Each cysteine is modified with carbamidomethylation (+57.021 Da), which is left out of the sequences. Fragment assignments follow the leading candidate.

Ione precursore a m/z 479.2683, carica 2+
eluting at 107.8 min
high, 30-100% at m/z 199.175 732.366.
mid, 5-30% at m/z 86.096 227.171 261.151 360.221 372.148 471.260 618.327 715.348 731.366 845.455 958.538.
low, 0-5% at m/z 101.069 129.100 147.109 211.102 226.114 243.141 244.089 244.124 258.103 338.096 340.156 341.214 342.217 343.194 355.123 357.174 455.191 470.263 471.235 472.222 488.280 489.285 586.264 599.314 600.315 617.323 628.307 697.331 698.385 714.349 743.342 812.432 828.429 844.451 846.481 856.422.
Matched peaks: 731.366 (y6), 86.096 (L/I immonium), 261.151 (y2), 372.148 (int(NEQ)), 471.260 (y4-NH3), 360.221 (y3), 714.349 (y6-NH3), 617.323 (y5), 488.280 (y4), 844.451 (y7), 470.263 (b4), 599.314 (y5-H2O), 341.214 (b3), 357.174 (int(LNE)), 101.069 (Q immonium), 343.194 (y3-NH3)
What it could be:
1. LLNEQVNK (prob. 99%)
Modifications: none | Elemental formula: C41H72N12O14 | Monoisotopic mass: 956.5291 Da | Precursor mass error: -7.4 ppm | Matched intensity: 26% | Cleavages seen: 6 of 7 | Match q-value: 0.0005 | Source protein: Bacterial non-heme ferritin (ftnA, P52093) | Precursor neutral mass: 956.522 Da | Order not fixed by the main ion series: N7-K8

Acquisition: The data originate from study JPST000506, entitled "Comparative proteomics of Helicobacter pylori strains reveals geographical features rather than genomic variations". The sample: organism: Helicobacter pylori. The enzyme used for digestion was trypsin.